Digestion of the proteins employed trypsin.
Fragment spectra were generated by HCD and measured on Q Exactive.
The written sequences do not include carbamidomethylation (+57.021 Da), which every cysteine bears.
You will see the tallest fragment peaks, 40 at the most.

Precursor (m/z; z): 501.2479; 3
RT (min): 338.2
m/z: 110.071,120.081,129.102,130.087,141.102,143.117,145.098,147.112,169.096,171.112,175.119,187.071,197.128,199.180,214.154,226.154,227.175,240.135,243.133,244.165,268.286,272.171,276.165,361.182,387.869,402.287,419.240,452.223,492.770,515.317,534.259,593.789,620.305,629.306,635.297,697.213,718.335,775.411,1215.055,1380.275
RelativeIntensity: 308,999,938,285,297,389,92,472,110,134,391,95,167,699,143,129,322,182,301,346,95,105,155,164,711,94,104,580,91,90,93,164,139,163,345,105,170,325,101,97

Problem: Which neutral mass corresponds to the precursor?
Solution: Multiplying (m/z − 1.00728) by 3 gives a neutral mass of 1500.722 Da.

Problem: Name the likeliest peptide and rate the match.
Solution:
  FPAATELHTEETR (99%)

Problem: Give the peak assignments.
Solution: 110.07 imm H; 120.08 imm F; 175.12 y1; 240.14 internal PAA; 276.17 y2; 452.22 y12+++; 593.79 y10++; 620.31 y11-H2O++; 629.31 y11++; 635.30 y5